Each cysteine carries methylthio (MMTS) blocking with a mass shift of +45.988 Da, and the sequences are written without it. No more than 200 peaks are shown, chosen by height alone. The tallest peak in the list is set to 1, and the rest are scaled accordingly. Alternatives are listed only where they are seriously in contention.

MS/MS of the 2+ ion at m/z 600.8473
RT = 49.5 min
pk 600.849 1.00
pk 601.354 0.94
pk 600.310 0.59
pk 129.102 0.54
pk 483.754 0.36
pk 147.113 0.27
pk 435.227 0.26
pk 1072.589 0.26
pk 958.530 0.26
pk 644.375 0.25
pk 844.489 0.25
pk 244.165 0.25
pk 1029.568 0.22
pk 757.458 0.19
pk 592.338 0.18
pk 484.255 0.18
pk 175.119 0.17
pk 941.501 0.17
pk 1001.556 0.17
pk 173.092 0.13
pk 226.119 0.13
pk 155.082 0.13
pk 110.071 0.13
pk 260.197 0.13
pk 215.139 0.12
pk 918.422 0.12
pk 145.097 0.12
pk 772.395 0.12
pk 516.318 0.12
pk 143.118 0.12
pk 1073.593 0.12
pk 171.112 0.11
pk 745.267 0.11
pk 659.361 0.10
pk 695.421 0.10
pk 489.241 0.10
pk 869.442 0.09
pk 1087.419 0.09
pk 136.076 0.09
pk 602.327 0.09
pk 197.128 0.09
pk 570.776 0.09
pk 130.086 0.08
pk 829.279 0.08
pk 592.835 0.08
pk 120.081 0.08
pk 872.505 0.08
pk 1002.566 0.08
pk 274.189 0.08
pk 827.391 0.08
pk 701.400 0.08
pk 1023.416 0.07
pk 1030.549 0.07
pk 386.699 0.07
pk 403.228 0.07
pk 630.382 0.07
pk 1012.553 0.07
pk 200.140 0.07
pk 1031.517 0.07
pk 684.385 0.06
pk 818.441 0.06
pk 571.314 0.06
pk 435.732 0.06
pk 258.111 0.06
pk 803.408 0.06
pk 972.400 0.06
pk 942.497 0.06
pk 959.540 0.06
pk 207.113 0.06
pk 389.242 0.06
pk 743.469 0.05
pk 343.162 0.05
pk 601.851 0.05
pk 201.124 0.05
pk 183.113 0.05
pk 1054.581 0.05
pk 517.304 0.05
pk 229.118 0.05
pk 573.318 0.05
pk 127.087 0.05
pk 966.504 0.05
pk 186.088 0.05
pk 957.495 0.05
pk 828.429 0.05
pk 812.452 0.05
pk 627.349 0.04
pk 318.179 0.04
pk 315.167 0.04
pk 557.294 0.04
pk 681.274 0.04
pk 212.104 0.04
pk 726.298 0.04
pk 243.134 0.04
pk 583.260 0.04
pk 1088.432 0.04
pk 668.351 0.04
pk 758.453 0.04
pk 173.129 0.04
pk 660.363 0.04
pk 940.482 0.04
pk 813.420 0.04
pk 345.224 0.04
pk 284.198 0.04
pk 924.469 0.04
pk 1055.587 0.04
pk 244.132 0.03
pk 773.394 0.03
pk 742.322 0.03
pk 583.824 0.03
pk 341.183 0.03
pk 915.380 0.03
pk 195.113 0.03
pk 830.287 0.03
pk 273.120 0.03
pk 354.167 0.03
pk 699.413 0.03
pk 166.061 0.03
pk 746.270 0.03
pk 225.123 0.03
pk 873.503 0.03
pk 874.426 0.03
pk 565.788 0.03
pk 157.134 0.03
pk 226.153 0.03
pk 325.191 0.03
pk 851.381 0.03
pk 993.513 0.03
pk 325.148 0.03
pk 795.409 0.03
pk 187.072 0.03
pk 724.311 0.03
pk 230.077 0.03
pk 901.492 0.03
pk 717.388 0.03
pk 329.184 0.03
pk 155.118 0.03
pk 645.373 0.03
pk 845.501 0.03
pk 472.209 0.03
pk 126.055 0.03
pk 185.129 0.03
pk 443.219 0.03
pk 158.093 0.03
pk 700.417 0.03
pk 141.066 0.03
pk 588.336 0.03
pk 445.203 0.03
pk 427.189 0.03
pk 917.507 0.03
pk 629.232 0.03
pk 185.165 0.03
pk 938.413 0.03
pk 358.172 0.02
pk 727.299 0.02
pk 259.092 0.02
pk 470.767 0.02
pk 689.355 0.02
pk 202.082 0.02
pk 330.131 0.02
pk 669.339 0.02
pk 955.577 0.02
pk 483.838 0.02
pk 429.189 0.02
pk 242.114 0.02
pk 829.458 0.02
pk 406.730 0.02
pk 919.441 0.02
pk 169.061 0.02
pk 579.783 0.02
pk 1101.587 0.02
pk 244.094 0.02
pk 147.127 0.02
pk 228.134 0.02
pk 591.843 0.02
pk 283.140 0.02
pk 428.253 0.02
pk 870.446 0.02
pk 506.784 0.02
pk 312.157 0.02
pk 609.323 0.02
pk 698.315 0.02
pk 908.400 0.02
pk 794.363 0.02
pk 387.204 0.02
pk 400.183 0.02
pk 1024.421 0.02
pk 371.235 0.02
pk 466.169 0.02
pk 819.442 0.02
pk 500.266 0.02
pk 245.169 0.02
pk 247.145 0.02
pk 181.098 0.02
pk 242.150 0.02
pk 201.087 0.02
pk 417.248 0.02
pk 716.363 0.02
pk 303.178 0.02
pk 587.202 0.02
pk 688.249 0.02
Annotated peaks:
ion	m/z
precursor++	600.849
precursor++ isotope	601.354
y1-H2O	129.102
y1	147.113
y9	1072.589
precursor-NH3++	592.338
b8	941.501
y8	1001.556
y2	260.197
y9 isotope	1073.593
y1-NH3	130.086
precursor-NH3++ isotope	592.835
y7	872.505
y8 isotope	1002.566
y5	630.382
b2	200.140
b6	684.385
b5	571.314
b8 isotope	942.497
y3	389.242
y6	743.469
precursor++ 2nd isotope	601.851
b2-NH3	183.113
b9	1054.581
y4	517.304
b7	812.452
b8-NH3	924.469
b9 isotope	1055.587
y7 isotope	873.503
b3	329.184
internal-AEE	330.131
b7++	406.730
precursor-H2O++	591.843
y7-NH3++	428.253
b3-NH3	312.157
y3-H2O	371.235
y4-NH3	500.266
Potential peptides:
#1 KAEELLQELK, probability 99%
Elemental formula: C53H93N13O18; Theoretical neutral mass: 1199.6762 Da; Precursor mass error: +3.2 ppm; Backbone bonds with an ion: 9 of 9; Observed mass: 1199.680 Da
Another precursor seems to contribute: ATANSLQLEVR (2+), giving b2 173.092, y1 175.119, b3 244.132, y2 274.189, b4 358.172, y3 403.228, b5 445.203, y4 516.318, y5 644.375, y6 757.458, y7 844.489, y8 958.530, y9 1029.568

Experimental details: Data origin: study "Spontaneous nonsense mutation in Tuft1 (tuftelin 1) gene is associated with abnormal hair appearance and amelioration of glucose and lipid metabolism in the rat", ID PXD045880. Sample from Rattus norvegicus. Experimental condition: strain: BXH6 recombinant inbred; material: liver; genotype: Tuft1 nonsense mutant. Digested with trypsin. Fragment spectra were generated by HCD and measured on Orbitrap Exploris 480.